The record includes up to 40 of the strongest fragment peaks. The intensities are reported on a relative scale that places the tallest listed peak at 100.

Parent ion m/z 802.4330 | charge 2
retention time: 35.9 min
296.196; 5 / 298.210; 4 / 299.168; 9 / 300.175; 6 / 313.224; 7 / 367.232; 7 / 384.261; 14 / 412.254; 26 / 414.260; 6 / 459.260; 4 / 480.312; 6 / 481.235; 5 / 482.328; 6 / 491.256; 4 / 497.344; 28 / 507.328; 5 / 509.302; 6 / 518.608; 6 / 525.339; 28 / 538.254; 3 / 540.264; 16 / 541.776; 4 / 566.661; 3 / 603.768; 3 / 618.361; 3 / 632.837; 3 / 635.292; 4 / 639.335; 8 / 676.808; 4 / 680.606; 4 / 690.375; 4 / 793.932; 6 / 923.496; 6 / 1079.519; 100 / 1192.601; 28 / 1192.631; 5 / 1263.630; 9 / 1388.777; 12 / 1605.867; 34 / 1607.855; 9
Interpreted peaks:
int(IAL): 298.21
a5: 384.26
b5: 412.25
a6: 497.34
b6-H2O: 507.33
b6: 525.34
y10 2+: 540.26
y6: 639.34
y10: 1079.52
y11: 1192.60
y12: 1263.63
First choice: IGGIALPDDLAAGQHR
Certainty: high
Modified residues: none; Formula: C69H114N22O22; Precursor error: +2.3 ppm; Protein match: Pseudouridine synthase (CCNA_01915, A0A0H3C9F0); Protein positions: 217-232; Organism: Caulobacter vibrioides; Order not fixed by the main ion series: I1-I4, P7-L10, A11-R16

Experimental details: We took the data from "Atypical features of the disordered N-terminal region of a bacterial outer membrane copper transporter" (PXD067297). Source organism: Caulobacter vibrioides NA1000. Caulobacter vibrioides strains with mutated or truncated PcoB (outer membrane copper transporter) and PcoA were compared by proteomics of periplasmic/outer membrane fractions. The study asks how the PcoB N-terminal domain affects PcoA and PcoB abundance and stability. The sample: strain: NA1000; medium: PYE. Proteins were cut into peptides with trypsin. Analysis was carried out on timsTOF Pro.